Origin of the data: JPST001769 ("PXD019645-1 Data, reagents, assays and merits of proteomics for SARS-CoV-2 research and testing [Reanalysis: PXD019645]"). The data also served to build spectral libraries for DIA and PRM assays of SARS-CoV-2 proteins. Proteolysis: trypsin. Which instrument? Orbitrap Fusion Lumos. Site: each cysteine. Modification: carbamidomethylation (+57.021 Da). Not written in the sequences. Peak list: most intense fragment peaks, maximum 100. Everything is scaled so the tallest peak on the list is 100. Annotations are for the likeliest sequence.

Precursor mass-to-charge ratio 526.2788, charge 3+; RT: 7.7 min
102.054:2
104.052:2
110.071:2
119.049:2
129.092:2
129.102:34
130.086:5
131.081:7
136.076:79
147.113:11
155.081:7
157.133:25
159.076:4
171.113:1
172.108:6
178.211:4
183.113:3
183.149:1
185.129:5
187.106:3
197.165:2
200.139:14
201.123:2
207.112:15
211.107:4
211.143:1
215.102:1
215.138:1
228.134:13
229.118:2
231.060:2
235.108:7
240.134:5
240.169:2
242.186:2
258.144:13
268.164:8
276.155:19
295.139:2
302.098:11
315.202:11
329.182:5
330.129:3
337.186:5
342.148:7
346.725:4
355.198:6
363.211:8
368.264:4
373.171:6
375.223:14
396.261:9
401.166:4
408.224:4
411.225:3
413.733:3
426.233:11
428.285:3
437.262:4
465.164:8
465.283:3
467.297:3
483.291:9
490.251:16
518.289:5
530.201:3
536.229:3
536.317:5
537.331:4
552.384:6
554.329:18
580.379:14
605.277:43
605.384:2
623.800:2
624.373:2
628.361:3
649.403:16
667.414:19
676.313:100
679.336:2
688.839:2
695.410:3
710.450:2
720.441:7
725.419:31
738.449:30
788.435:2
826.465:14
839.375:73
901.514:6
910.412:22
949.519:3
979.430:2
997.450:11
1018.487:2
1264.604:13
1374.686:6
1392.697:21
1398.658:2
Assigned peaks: y1 at 147.113, y2 at 276.155, y3 at 375.223, y4 at 490.251, y5 at 605.277, y6 at 676.313, y7 at 839.375, y8 at 910.412, y9 at 997.450, y12 at 1264.604, y13 at 1392.697, b2 at 185.129, b5 at 467.297, b6 at 580.379, b7 at 667.414, b8 at 738.449, b9 at 901.514, y1-H2O at 129.102, y1-NH3 at 130.086, y2-H2O at 258.144, y9-H2O at 979.430, y12-H2O^2 at 623.800, y13-H2O at 1374.686, b7-H2O at 649.403, b8-H2O at 720.441, a2 at 157.133, a6 at 552.384, a8 at 710.450, internal SA-CO at 131.081, internal PG at 155.081, internal SA at 159.076, internal GL at 171.113, internal LS-H2O at 183.113, internal DV-CO at 187.106, internal LS at 201.123, internal AY-CO at 207.112, internal VE-H2O at 211.107, internal DV at 215.102, internal VE at 229.118, internal DD at 231.060, internal AY at 235.108, internal LK at 242.186, internal PGL at 268.164, internal ADD at 302.098, internal GLSA at 329.182, internal DDV at 330.129, internal PGLS at 355.198, internal LKPG at 396.261, internal ADDV at 401.166, internal PGLSA at 426.233, internal YADD at 465.164, Imm-E at 102.054, Imm-Y at 136.076
Candidate: ALKPGLSAYADDVEK, probability 99%
PTMs: none; Mass error: +0.1 ppm; Bond coverage: 12 of 14; Neutral mass: 1575.815 Da